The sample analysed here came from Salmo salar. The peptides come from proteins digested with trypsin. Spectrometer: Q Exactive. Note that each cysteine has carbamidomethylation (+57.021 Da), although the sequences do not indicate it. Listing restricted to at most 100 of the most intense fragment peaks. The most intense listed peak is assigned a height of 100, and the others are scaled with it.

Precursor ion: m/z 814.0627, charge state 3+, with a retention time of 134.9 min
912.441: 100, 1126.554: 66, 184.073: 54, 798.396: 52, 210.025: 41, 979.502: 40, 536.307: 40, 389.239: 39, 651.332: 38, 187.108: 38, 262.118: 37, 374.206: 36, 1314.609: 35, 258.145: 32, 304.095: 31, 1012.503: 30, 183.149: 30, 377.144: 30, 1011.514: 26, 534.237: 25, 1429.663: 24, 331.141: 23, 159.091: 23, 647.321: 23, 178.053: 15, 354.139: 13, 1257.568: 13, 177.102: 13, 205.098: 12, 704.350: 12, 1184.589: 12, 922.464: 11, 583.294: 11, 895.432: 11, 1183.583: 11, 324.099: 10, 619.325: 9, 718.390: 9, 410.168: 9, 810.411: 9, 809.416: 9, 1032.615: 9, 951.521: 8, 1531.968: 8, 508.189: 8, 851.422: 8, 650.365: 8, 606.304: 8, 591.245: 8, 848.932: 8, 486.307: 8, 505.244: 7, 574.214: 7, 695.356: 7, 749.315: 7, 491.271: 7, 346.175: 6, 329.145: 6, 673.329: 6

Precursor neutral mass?
Subtract 1.00728 from the m/z and multiply the result by 3: 2439.166 Da.

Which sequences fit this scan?
- KFPLYCLGFGMDVNFDFLEK (0.99)

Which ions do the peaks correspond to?
389.24 [y3]; 536.31 [y4]; 651.33 [y5]; 798.40 [y6]; 912.44 [y7]; 1011.51 [y8]; 1257.57 [y10]; 1314.61 [y11]; 486.31 [b4]; 809.42 [b6]; 979.50 [b8]; 1126.55 [b9]; 1183.58 [b10]; 1429.66 [b12]; 895.43 [b15²⁺]; 258.15 [y2-H2O]; 583.29 [b10-H2O²⁺]; 177.10 [int. GF-CO]; 205.10 [int. GF]; 262.12 [int. NF]; 304.10 [int. GMD]; 324.10 [int. YC]; 329.15 [int. DVN]; 331.14 [int. CLG]; 374.21 [int. PLY]; 377.14 [int. NFD]; 410.17 [int. FDF]; 534.24 [int. PLYC]; 647.32 [int. PLYCL]; 1184.59 [b10 M+1]

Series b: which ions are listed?
b4, b6, b8, b9, b10, b12 and b15.

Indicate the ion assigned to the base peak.
Peak at m/z 912.441, assigned y7: the last 7 residues (NFDFLEK), charge 1+.

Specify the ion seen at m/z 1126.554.
The m/z 1126.554 peak is b9, meaning the first 9 residues (KFPLYCLGF), charge 1+.

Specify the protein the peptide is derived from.
Inter-alpha-trypsin inhibitor heavy chain H3 isoform X1 (LOC106583443, A0A1S3P657), residues 401 to 420; the same sequence is also encoded elsewhere (other genes: 1).